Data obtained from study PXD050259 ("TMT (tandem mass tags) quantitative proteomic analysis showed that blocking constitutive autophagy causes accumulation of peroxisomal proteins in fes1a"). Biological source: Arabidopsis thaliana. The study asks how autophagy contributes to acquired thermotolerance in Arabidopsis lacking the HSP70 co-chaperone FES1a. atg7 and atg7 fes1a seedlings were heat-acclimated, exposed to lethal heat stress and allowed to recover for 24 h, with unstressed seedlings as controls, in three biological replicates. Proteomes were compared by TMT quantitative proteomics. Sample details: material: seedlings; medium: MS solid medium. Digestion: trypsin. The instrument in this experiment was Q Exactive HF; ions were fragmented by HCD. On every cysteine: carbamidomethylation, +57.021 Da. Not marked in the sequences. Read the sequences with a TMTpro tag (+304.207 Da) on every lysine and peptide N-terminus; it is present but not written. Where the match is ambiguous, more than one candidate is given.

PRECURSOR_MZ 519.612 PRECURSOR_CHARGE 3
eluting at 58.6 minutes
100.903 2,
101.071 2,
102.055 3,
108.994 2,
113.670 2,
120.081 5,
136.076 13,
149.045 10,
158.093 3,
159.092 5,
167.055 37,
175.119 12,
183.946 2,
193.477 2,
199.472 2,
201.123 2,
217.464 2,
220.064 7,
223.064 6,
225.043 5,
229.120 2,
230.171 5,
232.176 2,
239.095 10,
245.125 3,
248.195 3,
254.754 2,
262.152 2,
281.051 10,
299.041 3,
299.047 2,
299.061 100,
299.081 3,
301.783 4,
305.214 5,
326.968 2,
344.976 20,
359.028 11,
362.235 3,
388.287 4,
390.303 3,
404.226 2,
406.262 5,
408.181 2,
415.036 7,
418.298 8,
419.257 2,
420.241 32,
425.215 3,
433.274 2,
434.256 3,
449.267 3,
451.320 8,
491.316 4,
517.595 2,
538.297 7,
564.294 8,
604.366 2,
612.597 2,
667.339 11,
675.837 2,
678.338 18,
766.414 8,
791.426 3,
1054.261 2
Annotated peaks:
- 175.12: y1
- 262.15: y2
- 425.22: y3
- 538.30: y4
- 667.34: y5
- 766.41: y6
- 362.24: b1
- 449.27: b2
- 564.29: b3
- 678.34: b4
- 791.43: b5
- 158.09: y1-NH3
- 245.13: y2-NH3
- 102.06: E immonium
- 136.08: Y immonium
- 305.21: cleaved tag
Peptide call: GSDNIVEIYSR
Match confidence: 99%
Mods: only the fixed ones; Molecular formula: C61[13C]7H110N16[15N]2O23; Monoisotopic mass: 1555.8167 Da; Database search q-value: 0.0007; Precursor neutral mass: 1555.814 Da